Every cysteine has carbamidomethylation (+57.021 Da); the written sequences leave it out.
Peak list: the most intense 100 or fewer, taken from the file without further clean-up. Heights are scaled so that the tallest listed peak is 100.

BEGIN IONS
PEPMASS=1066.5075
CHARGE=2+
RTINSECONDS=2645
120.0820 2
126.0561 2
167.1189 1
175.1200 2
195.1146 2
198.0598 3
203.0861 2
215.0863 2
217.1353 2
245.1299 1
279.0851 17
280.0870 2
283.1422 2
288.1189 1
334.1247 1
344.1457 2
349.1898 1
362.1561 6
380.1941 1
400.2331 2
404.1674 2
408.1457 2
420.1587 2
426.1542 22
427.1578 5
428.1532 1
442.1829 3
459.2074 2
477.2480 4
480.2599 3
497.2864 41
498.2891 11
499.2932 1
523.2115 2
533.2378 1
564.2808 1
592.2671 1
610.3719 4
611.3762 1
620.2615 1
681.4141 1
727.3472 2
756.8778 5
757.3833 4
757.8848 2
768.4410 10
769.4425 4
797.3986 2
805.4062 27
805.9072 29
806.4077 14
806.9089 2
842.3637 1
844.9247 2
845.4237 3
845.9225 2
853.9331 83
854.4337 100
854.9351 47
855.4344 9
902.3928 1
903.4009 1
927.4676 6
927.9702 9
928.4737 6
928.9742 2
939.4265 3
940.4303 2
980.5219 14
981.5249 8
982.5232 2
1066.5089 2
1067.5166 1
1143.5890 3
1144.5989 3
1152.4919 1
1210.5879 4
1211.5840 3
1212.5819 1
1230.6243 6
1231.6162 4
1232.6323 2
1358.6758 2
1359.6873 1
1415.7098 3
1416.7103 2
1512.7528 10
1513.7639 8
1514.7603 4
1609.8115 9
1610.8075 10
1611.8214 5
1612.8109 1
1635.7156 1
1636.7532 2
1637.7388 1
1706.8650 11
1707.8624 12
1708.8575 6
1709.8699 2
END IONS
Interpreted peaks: {"175.1200": "y1 +R", "400.2331": "y3 +PQ", "497.2864": "y4 +P", "610.3719": "y5 +L", "681.4141": "y6 +A", "768.4410": "y7 +S", "980.5219": "y9 +PD", "1143.5890": "y10 +Y", "1230.6243": "y11 +S", "1358.6758": "y12 +Q", "1415.7098": "y13 +G", "1512.7528": "y14 +P", "756.8778": "y14 2+", "1609.8115": "y15 +P", "805.4062": "y15 2+", "1706.8650": "y16 +P", "853.9331": "y16 2+", "927.4676": "y17 2+ +F", "279.0851": "b2 +M[Oxidation]M", "426.1542": "b3 +F", "523.2115": "b4 +P", "620.2615": "b5 +P", "902.3928": "b8 +PGQ", "1152.4919": "b10 +SY", "1635.7156": "b15", "480.2599": "y4-NH3", "844.9247": "y16-H2O 2+", "845.4237": "y16-NH3 2+", "215.0863": "b2-CH4SO", "362.1561": "b3-CH4SO", "408.1457": "b3-H2O", "459.2074": "b4-CH4SO", "592.2671": "a5", "1066.5089": "precursor 2+", "167.1189": "int(PP-CO)", "195.1146": "int(PP)", "217.1353": "int(FP-CO)", "245.1299": "int(FP)", "283.1422": "int(PGQ)", "349.1898": "int(PPPG)", "380.1941": "int(PPGQ)", "477.2480": "int(PPPGQ)", "533.2378": "int(PGQSY)", "564.2808": "int(PPPGQS)", "120.0820": "immonium F", "280.0870": "b2 M+1", "427.1578": "b3 M+1", "498.2891": "y4 M+1", "499.2932": "y4 M+2", "611.3762": "y5 M+1", "757.3833": "y14 2+ M+1", "757.8848": "y14 2+ M+2", "769.4425": "y7 M+1", "805.9072": "y15 2+ M+1", "806.4077": "y15 2+ M+2", "806.9089": "y15 2+ M+3", "845.9225": "y16-NH3 2+ M+1", "854.4337": "y16 2+ M+1", "854.9351": "y16 2+ M+2", "855.4344": "y16 2+ M+3", "903.4009": "b8 M+1", "927.9702": "y17 2+ M+1", "928.4737": "y17 2+ M+2", "928.9742": "y17 2+ M+3", "981.5249": "y9 M+1", "982.5232": "y9 M+2", "1144.5989": "y10 M+1", "1359.6873": "y12 M+1", "1416.7103": "y13 M+1", "1513.7639": "y14 M+1", "1514.7603": "y14 M+2", "1610.8075": "y15 M+1", "1611.8214": "y15 M+2", "1612.8109": "y15 M+3", "1707.8624": "y16 M+1", "1708.8575": "y16 M+2", "1709.8699": "y16 M+3"}
Potential peptides:
1. M[Oxidation]MFPPPGQSYPDSALPPQR [uncertain, 50%]
2. MM[Oxidation]FPPPGQSYPDSALPPQR [uncertain, 45%]
The fragments leave the site open.
Observed mass: 2131.000 Da

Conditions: Sample from Homo sapiens. Digested with trypsin. Ion dissociation was performed by HCD.